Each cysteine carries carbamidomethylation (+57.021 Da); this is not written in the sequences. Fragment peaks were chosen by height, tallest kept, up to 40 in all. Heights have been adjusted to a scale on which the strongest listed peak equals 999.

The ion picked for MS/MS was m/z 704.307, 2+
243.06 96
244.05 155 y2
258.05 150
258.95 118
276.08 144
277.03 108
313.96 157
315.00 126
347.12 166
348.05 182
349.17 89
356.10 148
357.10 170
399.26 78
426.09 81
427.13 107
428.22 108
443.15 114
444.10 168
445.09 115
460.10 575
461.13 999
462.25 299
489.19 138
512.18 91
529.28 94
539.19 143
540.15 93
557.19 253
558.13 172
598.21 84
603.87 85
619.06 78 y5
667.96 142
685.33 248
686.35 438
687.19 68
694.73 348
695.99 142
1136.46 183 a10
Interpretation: SEQEDSLSQCPK
Reliability: tentative, 60%

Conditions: The proteins were cleaved with trypsin. MS/MS fragmentation: CID. Fragment tolerance: 0.5 m/z.